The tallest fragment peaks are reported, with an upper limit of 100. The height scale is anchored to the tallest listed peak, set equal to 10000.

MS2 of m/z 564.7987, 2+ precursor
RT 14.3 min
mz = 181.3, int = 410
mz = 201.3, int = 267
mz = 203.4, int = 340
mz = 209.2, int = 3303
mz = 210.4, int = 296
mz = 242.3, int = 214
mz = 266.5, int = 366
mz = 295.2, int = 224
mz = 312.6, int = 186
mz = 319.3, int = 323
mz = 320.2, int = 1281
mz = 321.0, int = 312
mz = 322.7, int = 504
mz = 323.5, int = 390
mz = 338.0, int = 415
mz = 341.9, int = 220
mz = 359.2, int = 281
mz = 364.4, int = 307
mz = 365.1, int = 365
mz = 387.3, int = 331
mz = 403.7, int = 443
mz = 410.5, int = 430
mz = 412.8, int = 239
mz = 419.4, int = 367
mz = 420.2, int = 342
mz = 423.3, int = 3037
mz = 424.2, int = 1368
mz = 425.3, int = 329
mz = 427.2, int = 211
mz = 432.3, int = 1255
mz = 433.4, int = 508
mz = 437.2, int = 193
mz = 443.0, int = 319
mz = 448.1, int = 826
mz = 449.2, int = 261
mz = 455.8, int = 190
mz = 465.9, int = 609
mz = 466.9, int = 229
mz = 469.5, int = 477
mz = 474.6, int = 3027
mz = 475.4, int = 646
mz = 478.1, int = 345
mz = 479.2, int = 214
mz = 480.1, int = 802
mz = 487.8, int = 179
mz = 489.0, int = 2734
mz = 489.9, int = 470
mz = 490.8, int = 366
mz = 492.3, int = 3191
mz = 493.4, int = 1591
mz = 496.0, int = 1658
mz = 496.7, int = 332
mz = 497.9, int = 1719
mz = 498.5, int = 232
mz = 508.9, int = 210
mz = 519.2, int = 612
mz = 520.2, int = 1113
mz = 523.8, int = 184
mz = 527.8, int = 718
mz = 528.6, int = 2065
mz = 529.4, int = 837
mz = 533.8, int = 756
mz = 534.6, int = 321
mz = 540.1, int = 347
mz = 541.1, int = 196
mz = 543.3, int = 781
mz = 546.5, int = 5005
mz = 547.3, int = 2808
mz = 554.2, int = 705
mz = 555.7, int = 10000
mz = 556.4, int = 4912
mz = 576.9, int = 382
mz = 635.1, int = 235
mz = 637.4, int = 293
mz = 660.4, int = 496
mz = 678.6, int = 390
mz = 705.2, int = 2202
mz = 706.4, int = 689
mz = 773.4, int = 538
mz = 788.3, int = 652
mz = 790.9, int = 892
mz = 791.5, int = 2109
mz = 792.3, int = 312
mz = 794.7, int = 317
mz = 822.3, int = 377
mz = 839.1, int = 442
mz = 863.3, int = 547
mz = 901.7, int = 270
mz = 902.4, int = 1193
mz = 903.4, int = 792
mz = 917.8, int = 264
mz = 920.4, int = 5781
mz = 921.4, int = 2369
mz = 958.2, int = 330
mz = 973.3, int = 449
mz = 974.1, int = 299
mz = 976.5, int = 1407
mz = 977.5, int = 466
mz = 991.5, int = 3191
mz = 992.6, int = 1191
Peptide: HAEMVHTGLK[Label:13C(6)] (confident)
Modifications: a heavy SILAC label on K10
Chemical formula: C42[13C]6H79N15O14S
Error: -2.2 ppm
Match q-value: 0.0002
Organism: Mus musculus
Precursor neutral mass: 1127.583 Da
Assigned peaks: 209.2 is b2, 320.2 is b3-H2O, 338.0 is b3, 432.3 is b8^2, 489.0 is b9^2, 543.3 is y5-H2O, 555.7 is parent-H2O^2, 660.4 is y6, 705.2 is b6, 706.4 is b6 isotope, 788.3 is b7-H2O, 791.5 is y7, 863.3 is b8, 902.4 is y8-H2O, 920.4 is y8, 921.4 is y8 isotope, 976.5 is b9, 977.5 is b9 isotope, 991.5 is y9, 992.6 is y9 isotope

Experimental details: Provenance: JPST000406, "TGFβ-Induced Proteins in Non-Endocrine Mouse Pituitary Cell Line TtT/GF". Origin (species): Mus musculus. Recorded for this sample: strain: TtT/GF; material: cultured cells; silac mix: vehicle (light) and SB431542 TGFβ receptor I inhibitor (heavy); fraction: fraction 15. Protease: trypsin. Acquisition was done on LTQ Orbitrap. Fragment tolerance: 0.5 m/z.